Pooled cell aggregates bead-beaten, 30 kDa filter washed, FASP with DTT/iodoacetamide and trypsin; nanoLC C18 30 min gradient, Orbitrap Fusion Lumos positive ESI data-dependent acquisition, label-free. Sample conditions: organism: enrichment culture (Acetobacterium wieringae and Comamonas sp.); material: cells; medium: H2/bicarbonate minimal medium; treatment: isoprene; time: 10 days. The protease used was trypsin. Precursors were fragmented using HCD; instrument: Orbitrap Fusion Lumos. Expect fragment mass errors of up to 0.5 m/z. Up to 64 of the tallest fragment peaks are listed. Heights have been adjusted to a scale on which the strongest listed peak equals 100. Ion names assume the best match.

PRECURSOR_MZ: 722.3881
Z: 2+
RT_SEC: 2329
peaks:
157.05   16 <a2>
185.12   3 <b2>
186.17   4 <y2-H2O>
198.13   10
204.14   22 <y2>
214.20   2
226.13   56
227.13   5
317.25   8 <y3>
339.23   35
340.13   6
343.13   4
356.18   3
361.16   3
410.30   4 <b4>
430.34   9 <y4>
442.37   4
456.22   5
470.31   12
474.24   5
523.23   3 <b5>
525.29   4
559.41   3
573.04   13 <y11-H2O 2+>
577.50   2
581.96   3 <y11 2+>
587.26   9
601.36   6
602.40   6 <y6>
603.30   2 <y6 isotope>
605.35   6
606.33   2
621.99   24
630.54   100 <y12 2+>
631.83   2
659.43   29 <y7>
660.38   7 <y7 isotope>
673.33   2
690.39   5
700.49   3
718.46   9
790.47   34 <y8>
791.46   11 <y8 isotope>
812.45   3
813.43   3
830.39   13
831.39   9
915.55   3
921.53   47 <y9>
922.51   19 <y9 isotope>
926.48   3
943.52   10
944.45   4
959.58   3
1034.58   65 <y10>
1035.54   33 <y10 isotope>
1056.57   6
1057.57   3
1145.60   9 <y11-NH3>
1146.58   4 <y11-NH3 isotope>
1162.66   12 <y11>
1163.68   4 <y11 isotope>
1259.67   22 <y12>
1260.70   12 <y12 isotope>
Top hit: AIPQLMMGGDLIGK
Confidence in the match: high, 99%
Mass error: -0.6 ppm
Matched intensity: 63%
Measured neutral mass: 1442.762 Da
Order not fixed by the main ion series: A1-I2, G9-D10, G13-K14